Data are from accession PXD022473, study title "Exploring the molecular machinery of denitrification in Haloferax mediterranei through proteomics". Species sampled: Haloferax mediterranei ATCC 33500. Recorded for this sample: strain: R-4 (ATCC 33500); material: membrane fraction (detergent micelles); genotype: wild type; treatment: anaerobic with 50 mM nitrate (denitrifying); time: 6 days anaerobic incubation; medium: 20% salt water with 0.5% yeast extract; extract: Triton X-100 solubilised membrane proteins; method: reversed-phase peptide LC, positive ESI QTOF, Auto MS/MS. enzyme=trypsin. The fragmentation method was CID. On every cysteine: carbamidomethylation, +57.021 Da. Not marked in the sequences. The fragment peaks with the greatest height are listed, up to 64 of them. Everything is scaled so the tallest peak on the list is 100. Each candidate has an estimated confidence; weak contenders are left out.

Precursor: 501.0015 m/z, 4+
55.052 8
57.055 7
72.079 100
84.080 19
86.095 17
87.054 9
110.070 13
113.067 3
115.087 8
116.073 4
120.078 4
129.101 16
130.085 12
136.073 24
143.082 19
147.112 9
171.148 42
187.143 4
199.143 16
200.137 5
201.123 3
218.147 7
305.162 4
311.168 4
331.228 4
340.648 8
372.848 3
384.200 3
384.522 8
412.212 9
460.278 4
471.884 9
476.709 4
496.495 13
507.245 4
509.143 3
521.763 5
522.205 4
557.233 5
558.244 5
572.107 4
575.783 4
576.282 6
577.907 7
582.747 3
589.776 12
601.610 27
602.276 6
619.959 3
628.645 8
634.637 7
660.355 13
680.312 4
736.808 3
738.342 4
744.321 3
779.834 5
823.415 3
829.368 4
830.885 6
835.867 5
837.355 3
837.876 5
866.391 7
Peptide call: VVAASVDTFLHYAEEIAK + a potassium ion in place of a proton (+37.956 Da) (site open), 90%
Protein: Gas vesicle protein A (gvpA, P23761) | Position in protein: 43-60 | Organism: Haloferax mediterranei
Assigned peaks:
147.112: y_1
218.147: y_2
331.228: y_3
460.278: y_4
660.355: y_6
823.415: y_7
412.212: y_7++
830.885: y_14++
866.391: y_15++
601.610: y_16+++
634.637: y_17+++
199.143: b_2
680.312: b_7
589.776: b_11++
835.867: b_15++
129.101: y_1-H2O
130.085: y_1-NH3
200.137: y_2-H2O
201.123: y_2-NH3
171.148: a_2
496.495: precursor-H2O++++
115.087: AA-CO internal
143.082: AA internal
72.079: imm. V
84.080: imm. K-NH3
86.095: imm. L/I
110.070: imm. H
120.078: imm. F
136.073: imm. Y